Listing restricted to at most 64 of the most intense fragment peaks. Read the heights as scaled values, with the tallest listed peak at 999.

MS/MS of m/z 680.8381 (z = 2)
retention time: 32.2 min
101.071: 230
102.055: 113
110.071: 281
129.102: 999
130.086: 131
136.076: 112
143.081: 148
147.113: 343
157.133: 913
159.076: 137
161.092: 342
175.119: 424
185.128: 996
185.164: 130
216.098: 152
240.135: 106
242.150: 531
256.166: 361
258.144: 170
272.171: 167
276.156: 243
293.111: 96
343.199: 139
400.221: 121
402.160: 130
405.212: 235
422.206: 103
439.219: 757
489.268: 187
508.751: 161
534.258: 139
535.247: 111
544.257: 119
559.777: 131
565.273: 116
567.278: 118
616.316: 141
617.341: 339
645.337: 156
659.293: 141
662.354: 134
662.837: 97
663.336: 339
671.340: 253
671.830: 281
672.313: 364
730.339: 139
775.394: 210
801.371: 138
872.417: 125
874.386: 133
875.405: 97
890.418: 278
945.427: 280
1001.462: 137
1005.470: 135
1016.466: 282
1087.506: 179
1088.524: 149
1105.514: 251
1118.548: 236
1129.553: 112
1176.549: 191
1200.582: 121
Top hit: ALASQDGTQKEAAA
Match confidence: 0.99
Alternative assignments: none
Chemical formula: C55H93N17O23
Monoisotopic mass: 1359.6630 Da
Bonds covered: 8 of 13
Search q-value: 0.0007
Residues the ladder does not order: A1-L2, G7-Q9, K10-E11
Fragment ions:
y(2) 161.092
y(5) 489.268
y(8) 775.394
y(9) 890.418
y(11) 1105.514
y(12) 1176.549
b(2) 185.128
b(3) 256.166
b(4) 343.199
b(9) 872.417
b(11) 1129.553
b(11)++ 565.273
b(12) 1200.582
y(2)-H2O 143.081
y(10)-NH3 1001.462
y(11)-H2O 1087.506
y(11)-H2O++ 544.257
a(2) 157.133
precursor-H2O++ 671.830
internal LASQ 400.221
internal ASQD 402.160
imm. Q 101.071
imm. E 102.055

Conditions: Digested with trypsin. The spectra come from Orbitrap Fusion, and fragmentation was by HCD.